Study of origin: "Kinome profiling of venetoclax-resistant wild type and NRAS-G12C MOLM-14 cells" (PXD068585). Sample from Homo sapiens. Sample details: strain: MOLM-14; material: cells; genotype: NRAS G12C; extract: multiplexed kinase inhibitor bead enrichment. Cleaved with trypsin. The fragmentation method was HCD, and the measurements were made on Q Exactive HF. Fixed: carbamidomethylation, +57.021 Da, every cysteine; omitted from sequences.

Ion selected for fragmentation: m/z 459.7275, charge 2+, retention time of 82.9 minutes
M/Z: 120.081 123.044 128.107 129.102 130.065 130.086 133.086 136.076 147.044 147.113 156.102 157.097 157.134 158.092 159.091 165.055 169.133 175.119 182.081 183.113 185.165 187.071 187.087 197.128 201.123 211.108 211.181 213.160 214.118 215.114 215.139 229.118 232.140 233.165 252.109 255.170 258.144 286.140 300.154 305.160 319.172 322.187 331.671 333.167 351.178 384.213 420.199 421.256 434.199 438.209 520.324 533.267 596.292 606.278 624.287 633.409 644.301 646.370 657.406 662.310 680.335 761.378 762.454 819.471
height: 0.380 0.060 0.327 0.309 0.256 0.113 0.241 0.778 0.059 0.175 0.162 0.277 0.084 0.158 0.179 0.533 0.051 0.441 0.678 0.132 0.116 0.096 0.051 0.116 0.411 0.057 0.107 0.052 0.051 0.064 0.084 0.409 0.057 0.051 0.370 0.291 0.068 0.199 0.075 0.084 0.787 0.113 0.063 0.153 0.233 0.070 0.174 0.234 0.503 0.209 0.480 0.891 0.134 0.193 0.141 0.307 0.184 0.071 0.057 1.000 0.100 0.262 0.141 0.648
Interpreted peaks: 136.076 (imm Y); 159.091 (imm W); 182.081 (y1); 252.109 (b2); 333.167 (b3-H2O); 351.178 (b3); 420.199 (b4-H2O); 438.209 (b4); 596.292 (a5); 606.278 (b5-H2O); 624.287 (b5)
Likeliest peptide: HNVSWLY, probability 98%
Mods: none
Elemental formula: C44H59N11O11
Bond coverage: 5 of 6
Protein match: Serine/threonine-protein kinase RIO2 (RIOK2, Q9BVS4)
Specificity: one end was not made by the enzyme
Residues the ladder does not order: H1-N2